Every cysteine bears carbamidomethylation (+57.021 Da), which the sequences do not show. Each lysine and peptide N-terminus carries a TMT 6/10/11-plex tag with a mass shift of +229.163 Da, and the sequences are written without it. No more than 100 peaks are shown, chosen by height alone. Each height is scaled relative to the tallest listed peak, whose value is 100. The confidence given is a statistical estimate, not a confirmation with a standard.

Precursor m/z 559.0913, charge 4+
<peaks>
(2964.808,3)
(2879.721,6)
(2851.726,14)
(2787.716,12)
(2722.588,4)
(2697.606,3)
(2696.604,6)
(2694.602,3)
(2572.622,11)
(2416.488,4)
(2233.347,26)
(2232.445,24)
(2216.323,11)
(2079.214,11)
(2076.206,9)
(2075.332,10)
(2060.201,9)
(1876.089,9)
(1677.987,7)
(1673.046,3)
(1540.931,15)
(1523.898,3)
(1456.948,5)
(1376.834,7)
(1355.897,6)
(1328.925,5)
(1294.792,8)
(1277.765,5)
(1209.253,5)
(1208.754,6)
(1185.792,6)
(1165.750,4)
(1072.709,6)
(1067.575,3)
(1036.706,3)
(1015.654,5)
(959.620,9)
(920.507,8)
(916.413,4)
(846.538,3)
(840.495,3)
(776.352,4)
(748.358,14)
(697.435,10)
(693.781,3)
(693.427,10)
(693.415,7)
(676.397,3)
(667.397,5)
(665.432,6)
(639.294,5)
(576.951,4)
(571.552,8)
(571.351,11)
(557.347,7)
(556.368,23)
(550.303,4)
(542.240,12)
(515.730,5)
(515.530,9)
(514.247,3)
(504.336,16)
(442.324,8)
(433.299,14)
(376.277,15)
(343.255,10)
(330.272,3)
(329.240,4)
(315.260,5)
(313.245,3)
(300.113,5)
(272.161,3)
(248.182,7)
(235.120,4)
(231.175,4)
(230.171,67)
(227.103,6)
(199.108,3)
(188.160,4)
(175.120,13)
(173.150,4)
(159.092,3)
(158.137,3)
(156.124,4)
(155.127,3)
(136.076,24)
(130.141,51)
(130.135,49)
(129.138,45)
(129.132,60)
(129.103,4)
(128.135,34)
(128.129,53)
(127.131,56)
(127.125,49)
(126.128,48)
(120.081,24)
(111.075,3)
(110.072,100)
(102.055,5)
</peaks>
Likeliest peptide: LVNHFVEEFKRK
Probability correct: 0.99
Formula: C96[13C]12H172N23[15N]3O24; Precursor error: +0.4 ppm; Matched intensity: 64%; From protein: Heat shock 70 kDa protein 1A (HSPA1A, P0DMV8); Organism: Homo sapiens; Order taken from the database: F9-R11
Ion assignments: 376.277 is y(1), 1036.706 is y(4), 1165.750 is y(5), 1294.792 is y(6), 697.435 is y(7)^2, 1540.931 is y(8), 1677.987 is y(9), 343.255 is b(1), 442.324 is b(2), 556.368 is b(3), 693.427 is b(4), 840.495 is b(5), 1277.765 is y(6)-NH3, 1376.834 is y(7)-NH3, 1523.898 is y(8)-NH3, 676.397 is b(4)-NH3, 315.260 is a(1), 665.432 is a(4), 2233.347 is precursor, 102.055 is E immonium, 110.072 is H immonium, 120.081 is F immonium, 230.171 is tag ion, 126.128 is reporter, 127.125 is reporter, 127.131 is reporter, 128.129 is reporter, 128.135 is reporter, 129.132 is reporter, 129.138 is reporter, 130.135 is reporter, 130.141 is reporter, 111.075 is H immonium iso1, 231.175 is tag ion iso1

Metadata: The sample is from Homo sapiens. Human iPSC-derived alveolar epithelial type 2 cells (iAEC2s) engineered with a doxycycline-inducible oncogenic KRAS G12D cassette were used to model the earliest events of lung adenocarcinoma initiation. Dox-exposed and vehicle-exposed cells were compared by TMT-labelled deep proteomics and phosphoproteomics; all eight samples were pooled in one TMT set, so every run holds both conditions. Conditions of this sample: strain: iPSC line with NKX2-1 GFP and SFTPC tdTomato reporters; material: iPSC-derived alveolar epithelial type 2 cells; genotype: doxycycline-inducible KRAS G12D in AAVS1; extract: whole proteome; tmt mix: doxycycline vs vehicle. Digestion was done with trypsin. Instrument for these spectra: Q Exactive HF-X. Charge deconvolution was applied to those fragments whose charge was readable.